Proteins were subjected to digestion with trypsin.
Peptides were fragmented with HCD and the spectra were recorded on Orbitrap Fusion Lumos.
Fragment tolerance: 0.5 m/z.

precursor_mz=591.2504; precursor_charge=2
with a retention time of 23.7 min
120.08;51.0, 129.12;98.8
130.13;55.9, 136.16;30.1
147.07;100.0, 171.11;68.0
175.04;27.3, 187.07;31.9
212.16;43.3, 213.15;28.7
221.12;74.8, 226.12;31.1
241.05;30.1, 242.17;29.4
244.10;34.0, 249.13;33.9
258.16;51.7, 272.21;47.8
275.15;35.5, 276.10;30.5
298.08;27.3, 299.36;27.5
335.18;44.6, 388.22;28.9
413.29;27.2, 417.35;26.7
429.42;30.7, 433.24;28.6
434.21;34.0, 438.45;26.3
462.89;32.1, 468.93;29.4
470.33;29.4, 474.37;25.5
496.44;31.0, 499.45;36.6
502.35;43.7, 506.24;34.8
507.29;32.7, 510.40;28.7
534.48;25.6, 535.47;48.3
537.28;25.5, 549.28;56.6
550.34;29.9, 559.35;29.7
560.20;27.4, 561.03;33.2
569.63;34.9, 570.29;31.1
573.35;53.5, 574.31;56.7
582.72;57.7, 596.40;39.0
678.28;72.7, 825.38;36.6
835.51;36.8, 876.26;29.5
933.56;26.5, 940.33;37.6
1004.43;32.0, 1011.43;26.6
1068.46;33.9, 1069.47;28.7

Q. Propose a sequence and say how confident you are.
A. LGADM[+15.9949]EDVCGR
How sure: firm
Could also be: n/a

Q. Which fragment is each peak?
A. {"175.04": "y1", "335.18": "y3", "434.21": "y4", "549.28": "y5", "275.15": "y5++", "678.28": "y6", "825.38": "y7", "413.29": "y7++", "940.33": "y8", "1011.43": "y9", "506.24": "y9++", "1068.46": "y10", "171.11": "b2", "242.17": "b3", "1069.47": "y10 iso1"}

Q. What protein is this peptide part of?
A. Apolipoprotein E (APOE, P02649), residues 122 to 132.

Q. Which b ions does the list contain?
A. b2 and b3.

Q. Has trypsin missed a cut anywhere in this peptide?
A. No.